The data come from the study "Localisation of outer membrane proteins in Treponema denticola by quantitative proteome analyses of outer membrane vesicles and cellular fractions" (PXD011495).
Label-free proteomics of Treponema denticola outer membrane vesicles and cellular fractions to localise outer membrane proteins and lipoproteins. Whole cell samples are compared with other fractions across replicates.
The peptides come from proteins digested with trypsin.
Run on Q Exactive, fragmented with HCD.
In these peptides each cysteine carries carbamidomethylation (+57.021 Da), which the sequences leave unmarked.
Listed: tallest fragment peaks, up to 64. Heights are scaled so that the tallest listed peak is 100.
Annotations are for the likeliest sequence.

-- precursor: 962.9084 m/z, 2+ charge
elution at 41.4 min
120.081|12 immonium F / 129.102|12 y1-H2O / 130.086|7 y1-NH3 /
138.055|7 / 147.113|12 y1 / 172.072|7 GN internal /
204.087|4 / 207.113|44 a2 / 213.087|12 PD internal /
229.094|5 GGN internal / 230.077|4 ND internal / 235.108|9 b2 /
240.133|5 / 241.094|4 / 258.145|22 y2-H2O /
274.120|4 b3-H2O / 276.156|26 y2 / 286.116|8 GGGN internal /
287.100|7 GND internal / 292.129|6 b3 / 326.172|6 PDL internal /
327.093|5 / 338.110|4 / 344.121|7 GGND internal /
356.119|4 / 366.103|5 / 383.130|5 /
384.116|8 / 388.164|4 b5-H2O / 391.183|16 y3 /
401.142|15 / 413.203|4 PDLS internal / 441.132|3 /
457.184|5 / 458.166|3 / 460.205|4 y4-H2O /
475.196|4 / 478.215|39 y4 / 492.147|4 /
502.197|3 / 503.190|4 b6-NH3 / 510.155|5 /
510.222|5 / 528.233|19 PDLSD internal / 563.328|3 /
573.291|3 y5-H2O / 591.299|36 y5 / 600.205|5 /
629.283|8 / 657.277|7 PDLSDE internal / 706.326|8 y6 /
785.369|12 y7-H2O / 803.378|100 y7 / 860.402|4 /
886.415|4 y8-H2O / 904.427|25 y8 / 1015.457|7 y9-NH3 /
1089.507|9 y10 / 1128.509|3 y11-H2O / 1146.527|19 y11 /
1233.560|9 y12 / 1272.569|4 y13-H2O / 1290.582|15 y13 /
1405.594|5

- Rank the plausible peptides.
  SFGGGNDGSGGQTPDLSDEK, 0.99